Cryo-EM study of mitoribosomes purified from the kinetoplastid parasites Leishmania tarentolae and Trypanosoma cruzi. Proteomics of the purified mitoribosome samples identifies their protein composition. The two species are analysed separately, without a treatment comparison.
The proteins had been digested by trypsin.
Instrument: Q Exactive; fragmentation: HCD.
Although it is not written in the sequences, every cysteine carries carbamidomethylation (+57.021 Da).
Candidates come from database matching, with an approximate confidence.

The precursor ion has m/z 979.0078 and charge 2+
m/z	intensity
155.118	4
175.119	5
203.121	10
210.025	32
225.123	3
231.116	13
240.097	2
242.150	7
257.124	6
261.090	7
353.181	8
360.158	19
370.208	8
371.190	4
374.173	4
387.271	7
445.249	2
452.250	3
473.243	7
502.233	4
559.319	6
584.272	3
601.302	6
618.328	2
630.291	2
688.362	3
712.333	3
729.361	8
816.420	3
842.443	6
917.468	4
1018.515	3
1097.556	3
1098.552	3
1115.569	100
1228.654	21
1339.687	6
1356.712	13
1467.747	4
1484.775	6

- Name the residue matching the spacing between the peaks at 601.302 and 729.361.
  Between the peaks lies a gap of 128.059, matching glutamine (Q), for which the residue mass is 128.059.

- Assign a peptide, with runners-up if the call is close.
    VMELQQLPTTQEGDVLR [99%]

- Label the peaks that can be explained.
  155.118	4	?
175.119	5	y1
203.121	10	a2
210.025	32	?
225.123	3	?
231.116	13	b2
240.097	2	?
242.150	7	internal LQ
257.124	6	internal QQ
261.090	7	internal ME
353.181	8	internal ELQ-H2O
360.158	19	b3
370.208	8	internal LQQ
371.190	4	internal ELQ
374.173	4	internal MEL
387.271	7	y3
445.249	2	a4
452.250	3	?
473.243	7	b4
502.233	4	internal MELQ
559.319	6	y5
584.272	3	b5-NH3
601.302	6	b5
618.328	2	?
630.291	2	?
688.362	3	y6
712.333	3	b6-NH3
729.361	8	b6
816.420	3	y7
842.443	6	b7
917.468	4	y8
1018.515	3	y9
1097.556	3	y10-H2O
1098.552	3	y10-NH3
1115.569	100	y10
1228.654	21	y11
1339.687	6	y12-NH3
1356.712	13	y12
1467.747	4	y13-NH3
1484.775	6	y13

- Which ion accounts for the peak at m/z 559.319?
  The peak at m/z 559.319 is the ion y5, which here means the last 5 residues (GDVLR), charge 1+.

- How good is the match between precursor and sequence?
  Expected m/z 979.0066; deviation +1.2 ppm.

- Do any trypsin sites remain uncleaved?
  The peptide contains none.